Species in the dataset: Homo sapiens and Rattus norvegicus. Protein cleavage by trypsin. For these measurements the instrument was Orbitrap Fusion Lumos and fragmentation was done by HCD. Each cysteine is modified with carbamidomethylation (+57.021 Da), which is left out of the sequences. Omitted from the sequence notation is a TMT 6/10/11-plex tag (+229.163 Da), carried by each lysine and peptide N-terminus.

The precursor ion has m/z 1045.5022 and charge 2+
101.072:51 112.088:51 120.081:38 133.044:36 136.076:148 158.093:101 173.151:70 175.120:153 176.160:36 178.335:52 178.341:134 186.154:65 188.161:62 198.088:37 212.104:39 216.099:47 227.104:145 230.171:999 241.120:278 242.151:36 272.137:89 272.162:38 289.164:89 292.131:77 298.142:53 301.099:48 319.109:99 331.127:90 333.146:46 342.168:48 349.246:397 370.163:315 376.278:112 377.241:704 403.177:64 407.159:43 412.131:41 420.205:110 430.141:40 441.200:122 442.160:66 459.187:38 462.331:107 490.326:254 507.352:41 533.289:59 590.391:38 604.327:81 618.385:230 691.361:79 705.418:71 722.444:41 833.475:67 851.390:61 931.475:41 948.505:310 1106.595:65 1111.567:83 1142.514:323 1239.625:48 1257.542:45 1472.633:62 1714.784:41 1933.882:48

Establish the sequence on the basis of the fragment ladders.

Converting the precursor at m/z 1045.5022 (2+) to neutral mass gives 2088.990 Da.

y series, read from the C-terminus, starting from water plus a proton (19.018):
y1 175.120: +156.102 = R
y? 289.164: +114.044 = perhaps N, or G + G
y? 420.205: +131.041 = M
y? 533.289: +113.084 = L/I
y? 604.327: +71.038 = A
y? 691.361: +87.034 = S
y? 851.390: +160.029 = C(+57.02)
y? 1142.514: +291.124 = a gap that fits Q + Y (order open)
y? 1257.542: +115.028 = D
y? 1472.633: +215.091 = a gap that fits N + T, or Q + S (order open)
Remaining mass between the last y ion and MH+: 617.36 = an unresolved gap

The b ions, taken from the N-terminus, build up from a proton (1.007):
b1 377.241: +376.234 = F with the terminal +229.16
b2 490.326: +113.085 = L/I
b3 618.385: +128.059 = Q
b4 705.418: +87.033 = S
b5 833.475: +128.057 = Q
b6 948.505: +115.030 = D
b7 1111.567: +163.062 = Y
b8 1239.625: +128.058 = Q

What the steps support is FLQSQDYQCSALM[114.044]R; they leave the rest open. Read L as L or I.

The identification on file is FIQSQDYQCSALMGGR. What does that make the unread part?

114.044: GG, 114.043 by calculation
Whole peptide: calculated 2088.992 Da, measured 2088.990.

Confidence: 99%
Matched peaks: 101.072 (imm(Q)); 112.088 (imm(R-NH3)); 120.081 (imm(F)); 133.044 (imm(C(cam))); 136.076 (imm(Y)); 158.093 (y(1)-NH3); 175.120 (y(1)); 198.088 (int. QS-H2O); 216.099 (int. QS); 230.171 (intact tag); 242.151 (int. IQ); 272.137 (y(3)-NH3); 272.162 (int. SAL); 289.164 (y(3)); 292.131 (int. YQ); 301.099 (int. CSA-H2O); 319.109 (int. CSA); 331.127 (int. SQD); 349.246 (a(1)); 377.241 (b(1)); 403.177 (y(4)-NH3); 407.159 (int. QDY); 420.205 (y(4)); 459.187 (int. QSQD); 462.331 (a(2)); 490.326 (b(2)); 533.289 (y(5)); 590.391 (a(3)); 604.327 (y(6)); 618.385 (b(3)); 691.361 (y(7)); 705.418 (b(4)); 833.475 (b(5)); 851.390 (y(8)); 931.475 (b(6)-NH3); 948.505 (b(6)); 1111.567 (b(7)); 1142.514 (y(10)); 1239.625 (b(8)); 1257.542 (y(11)); 1472.633 (y(13))